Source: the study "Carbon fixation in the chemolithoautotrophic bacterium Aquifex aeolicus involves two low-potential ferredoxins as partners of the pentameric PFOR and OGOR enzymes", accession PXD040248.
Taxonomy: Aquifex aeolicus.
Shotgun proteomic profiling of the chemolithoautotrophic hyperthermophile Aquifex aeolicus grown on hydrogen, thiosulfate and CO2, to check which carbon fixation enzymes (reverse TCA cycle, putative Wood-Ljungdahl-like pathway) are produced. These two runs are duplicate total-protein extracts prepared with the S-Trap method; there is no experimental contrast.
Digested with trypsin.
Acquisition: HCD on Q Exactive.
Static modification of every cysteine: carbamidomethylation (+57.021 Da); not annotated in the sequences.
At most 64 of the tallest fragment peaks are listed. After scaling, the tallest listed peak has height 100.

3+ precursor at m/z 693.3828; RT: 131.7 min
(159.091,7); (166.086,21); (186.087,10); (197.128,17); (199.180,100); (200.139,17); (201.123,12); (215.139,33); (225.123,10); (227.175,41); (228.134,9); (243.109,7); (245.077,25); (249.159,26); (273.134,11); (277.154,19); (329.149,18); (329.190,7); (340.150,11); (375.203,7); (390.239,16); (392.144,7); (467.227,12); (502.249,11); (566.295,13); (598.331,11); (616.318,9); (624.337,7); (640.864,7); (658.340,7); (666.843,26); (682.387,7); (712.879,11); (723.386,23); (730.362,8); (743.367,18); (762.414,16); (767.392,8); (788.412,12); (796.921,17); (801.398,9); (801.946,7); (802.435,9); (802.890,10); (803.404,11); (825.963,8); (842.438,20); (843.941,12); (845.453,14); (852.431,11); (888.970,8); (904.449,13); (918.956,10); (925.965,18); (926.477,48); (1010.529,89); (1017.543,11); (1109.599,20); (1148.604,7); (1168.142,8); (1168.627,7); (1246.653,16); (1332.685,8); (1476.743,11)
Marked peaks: 166.086 (y1 +F) | 329.149 (y2 +Y) | 1010.529 (y8) | 1109.599 (y9 +V) | 1246.653 (y10 +H) | 1476.743 (y12 +TE) | 788.412 (y13^2+ +V) | 926.477 (y15^2+ +YI) | 227.175 (b2 +LI) | 390.239 (b3 +Y) | 825.963 (b14^2+) | 730.362 (y12-NH3^2+) | 199.180 (a2) | 467.227 (int(VTEH)) | 682.387 (int(PIRDTV))
Assignment: LIYIVTEHVPIRDTVYF (firm, 99%)
Chemical formula: C100H152N22O26; Calculated monoisotopic mass: 2077.1248 Da; Share of listed intensity explained: 41%; Bond coverage: 10 of 16; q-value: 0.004; Termini: one end was not made by the enzyme; Residues the ladder does not order: T6-E7, P10-T14